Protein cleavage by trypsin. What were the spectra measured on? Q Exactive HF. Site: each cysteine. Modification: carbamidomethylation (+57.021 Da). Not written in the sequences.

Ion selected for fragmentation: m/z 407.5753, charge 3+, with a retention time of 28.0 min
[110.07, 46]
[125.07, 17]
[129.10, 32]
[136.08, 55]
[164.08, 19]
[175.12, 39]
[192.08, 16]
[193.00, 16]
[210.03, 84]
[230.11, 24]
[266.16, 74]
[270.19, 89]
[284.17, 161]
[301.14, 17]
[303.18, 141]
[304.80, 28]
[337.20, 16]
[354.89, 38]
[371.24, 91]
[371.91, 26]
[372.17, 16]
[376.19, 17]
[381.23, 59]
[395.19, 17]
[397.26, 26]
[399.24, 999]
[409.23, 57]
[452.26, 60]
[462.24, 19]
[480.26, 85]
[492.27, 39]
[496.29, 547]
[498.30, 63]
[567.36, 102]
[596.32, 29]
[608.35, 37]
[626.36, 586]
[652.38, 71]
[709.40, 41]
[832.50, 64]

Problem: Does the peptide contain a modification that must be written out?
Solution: Negative.

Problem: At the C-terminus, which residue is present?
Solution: K (lysine).

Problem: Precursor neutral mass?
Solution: The calculation (m/z − 1.00728) × 3 returns 1219.704 Da.

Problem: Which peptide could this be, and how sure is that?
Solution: RLEPVGATLHK
Assignment confidence: 99%

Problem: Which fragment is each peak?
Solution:
- 110.07: immonium H
- 129.10: y1-H2O+
- 230.11: internal-GAT
- 266.16: y2-H2O+
- 270.19: b2+
- 284.17: y2+
- 371.24: a3+
- 381.23: b3-H2O+
- 397.26: y3+
- 399.24: b3+
- 496.29: b4+
- 498.30: y4+
- 608.35: y6-H2O+
- 626.36: y6+
- 652.38: b6+

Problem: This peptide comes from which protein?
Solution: Reticulon-like protein (CHLRE_16g689087v5, A8JAH1), residues 316 to 326.

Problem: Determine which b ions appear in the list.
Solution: b2, b3, b4 and b6.